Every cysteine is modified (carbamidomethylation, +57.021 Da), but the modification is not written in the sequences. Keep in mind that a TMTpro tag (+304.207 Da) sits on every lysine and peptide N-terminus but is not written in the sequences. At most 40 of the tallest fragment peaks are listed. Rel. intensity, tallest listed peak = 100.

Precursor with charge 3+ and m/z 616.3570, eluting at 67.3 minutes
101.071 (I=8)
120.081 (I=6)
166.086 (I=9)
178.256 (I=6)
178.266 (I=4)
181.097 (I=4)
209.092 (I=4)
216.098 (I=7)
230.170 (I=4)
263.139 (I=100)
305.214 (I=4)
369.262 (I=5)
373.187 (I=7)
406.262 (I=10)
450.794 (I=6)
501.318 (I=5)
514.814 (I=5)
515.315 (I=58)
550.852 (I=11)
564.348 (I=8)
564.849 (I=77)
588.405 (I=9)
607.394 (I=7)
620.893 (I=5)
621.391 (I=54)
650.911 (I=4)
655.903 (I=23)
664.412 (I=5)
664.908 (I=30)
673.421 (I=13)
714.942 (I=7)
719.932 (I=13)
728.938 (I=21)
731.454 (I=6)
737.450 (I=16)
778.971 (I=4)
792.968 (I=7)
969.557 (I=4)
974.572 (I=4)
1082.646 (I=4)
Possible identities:
1. KYEVLSQQPF	99%
Modifications: only the fixed ones; Formula: C74[13C]14H137N15[15N]4O23; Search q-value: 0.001; Protein match: Titin (Ttn, A2ASS6); Taxon: Mus musculus; Precursor neutral mass: 1846.049 Da
Peak labels:
263.139,y(2)
564.849,b(4) 2+
515.315,b(3) 2+
621.391,b(5) 2+
664.908,b(6) 2+
655.903,b(6)-H2O 2+
728.938,b(7) 2+
719.932,b(7)-H2O 2+
166.086,y(1)
101.071,Q immonium
373.187,y(3)-H2O
216.098,internal-SQ
792.968,b(8) 2+
450.794,b(2) 2+
120.081,F immonium
369.262,b(1) 2+
305.214,whole tag

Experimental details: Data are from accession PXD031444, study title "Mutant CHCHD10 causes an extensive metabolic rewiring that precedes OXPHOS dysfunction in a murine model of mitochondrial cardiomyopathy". The biological material was derived from Mus musculus. Sample conditions: material: heart. Proteins were subjected to digestion with trypsin. Fragment spectra were generated by HCD and measured on Orbitrap Fusion Lumos.